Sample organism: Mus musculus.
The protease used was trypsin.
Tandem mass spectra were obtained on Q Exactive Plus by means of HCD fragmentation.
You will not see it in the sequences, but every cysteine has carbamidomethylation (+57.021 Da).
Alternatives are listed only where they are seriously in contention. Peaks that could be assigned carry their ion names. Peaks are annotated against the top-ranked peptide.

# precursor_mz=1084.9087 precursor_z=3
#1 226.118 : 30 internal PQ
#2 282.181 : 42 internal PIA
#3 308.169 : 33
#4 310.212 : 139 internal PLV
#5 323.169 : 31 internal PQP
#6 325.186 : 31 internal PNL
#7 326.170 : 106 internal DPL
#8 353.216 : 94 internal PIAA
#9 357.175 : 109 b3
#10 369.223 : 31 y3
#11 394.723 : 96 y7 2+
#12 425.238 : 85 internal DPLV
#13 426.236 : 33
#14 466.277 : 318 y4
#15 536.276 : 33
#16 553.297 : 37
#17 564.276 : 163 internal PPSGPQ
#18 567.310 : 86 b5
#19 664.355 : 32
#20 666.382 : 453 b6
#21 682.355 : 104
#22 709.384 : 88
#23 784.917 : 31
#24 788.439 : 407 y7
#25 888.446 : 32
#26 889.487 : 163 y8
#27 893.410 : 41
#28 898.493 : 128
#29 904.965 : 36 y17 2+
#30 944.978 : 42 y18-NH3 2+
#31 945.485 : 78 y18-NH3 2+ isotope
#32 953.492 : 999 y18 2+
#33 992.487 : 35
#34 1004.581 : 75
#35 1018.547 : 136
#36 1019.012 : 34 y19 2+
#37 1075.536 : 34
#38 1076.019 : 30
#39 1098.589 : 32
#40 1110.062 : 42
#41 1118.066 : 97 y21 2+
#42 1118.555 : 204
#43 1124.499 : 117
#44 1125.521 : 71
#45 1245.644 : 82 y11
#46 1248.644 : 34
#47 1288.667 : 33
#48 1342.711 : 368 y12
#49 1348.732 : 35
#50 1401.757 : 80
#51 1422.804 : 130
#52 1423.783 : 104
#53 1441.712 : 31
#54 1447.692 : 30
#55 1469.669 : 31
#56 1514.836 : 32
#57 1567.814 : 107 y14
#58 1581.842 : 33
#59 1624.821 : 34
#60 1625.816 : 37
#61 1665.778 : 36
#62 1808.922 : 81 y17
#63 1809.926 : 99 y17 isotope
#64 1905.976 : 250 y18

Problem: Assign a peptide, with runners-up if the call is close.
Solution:
- LQDPLVPIAAPTMPPSGPQPNLETPPQPPPR, 0.99

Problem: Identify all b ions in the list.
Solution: b3, b5 and b6.

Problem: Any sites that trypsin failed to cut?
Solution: Missed cleavages: none.

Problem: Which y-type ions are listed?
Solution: y3, y4, y7, y8, y11, y12, y14, y17, y18, y19 and y21.